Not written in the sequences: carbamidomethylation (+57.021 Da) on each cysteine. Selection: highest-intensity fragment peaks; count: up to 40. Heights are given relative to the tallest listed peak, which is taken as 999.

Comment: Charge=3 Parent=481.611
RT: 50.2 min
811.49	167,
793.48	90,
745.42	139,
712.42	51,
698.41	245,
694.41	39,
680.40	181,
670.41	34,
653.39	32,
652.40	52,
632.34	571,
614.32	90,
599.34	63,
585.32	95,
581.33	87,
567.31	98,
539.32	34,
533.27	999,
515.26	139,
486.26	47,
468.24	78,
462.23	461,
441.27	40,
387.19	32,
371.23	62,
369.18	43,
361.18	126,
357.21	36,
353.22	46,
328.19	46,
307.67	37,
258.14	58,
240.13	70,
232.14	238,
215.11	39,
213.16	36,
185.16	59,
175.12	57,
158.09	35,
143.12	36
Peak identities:
| m/z | ion |
|---|---|
| 175.12 | y1 +R |
| 232.14 | y2 +G |
| 361.18 | y3 +E |
| 462.23 | y4 +T |
| 533.27 | y5 +A |
| 632.34 | y6 +V |
| 745.42 | y7 +L |
| 258.14 | b2 +EK |
| 387.19 | b3 +E |
| 486.26 | b4 +V |
| 585.32 | b5 +V |
| 698.41 | b6 +L |
| 811.49 | b7 +L |
| 158.09 | y1-17 |
| 215.11 | y2-17 |
| 515.26 | y5-18 |
| 614.32 | y6-18 |
| 307.67 | y6-18^2+ |
| 240.13 | b2-18 |
| 369.18 | b3-18 |
| 468.24 | b4-18 |
| 567.31 | b5-18 |
| 680.40 | b6-18 |
| 793.48 | b7-18 |
| 670.41 | a6 |
| 185.16 | VL-28 internal |
| 213.16 | VL internal |
| 328.19 | EVV internal |
| 357.21 | KEV internal |
| 441.27 | EVVL internal |
Potential peptides:
1. EKEVVLLVATEGR: 99%
Elemental formula: C63H111N17O21
Monoisotopic mass: 1441.8140 Da
Bonds covered: 11 of 12
Protein match: Aggrecan core protein (ACAN, P16112)
Protein's organism: Homo sapiens
Observed mass: 1441.811 Da
Order taken from the database: E1-K2

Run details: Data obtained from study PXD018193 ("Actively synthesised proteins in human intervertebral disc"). Material from Homo sapiens was analysed. The sample: material: annulus fibrosus; treatment: ex vivo explant culture with heavy arginine and lysine in hypoxia (1% oxygen); time: 7 days; medium: arginine- and lysine-free alpha-MEM with 10% dialysed FBS, Arg6 and Lys4. The protease here was trypsin. Mass spectrometer Orbitrap Fusion Lumos, fragmentation HCD.